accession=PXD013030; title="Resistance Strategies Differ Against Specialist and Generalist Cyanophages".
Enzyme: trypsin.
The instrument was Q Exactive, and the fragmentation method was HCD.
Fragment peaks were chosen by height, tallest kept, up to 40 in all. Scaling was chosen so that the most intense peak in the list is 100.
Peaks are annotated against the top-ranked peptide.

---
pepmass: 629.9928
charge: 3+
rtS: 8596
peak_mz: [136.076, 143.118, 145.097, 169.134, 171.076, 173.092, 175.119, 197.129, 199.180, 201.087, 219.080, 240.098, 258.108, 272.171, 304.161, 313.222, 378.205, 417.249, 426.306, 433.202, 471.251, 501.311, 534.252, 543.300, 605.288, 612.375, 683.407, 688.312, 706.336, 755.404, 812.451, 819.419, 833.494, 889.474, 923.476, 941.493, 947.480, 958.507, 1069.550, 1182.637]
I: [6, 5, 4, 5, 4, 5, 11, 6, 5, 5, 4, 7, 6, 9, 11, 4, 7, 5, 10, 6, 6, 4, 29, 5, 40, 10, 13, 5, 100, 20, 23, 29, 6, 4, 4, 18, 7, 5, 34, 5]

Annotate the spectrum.
706.34  y6
605.29  y5
1069.55  b10
534.25  y4
819.42  y7
812.45  b8
941.49  b9
683.41  b7
175.12  y1
304.16  y2
426.31  b4
612.38  b6
240.10  int(EQ-18)
947.48  y8
258.11  int(EQ)
433.20  y3
471.25  b9^2
173.09  int(TA)
1182.64  b11
201.09  int(EA)
145.10  int(TA-28)
923.48  b9-18
313.22  b3

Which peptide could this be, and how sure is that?
KALLGEAEEQITATEER [99%]

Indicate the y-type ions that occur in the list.
y1, y2, y3, y4, y5, y6, y7 and y8.

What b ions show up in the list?
b3, b4, b6, b7, b8, b9, b10 and b11.

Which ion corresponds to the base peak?
Peak m/z 706.336 -> y6: the last 6 residues (TATEER), charge 1+.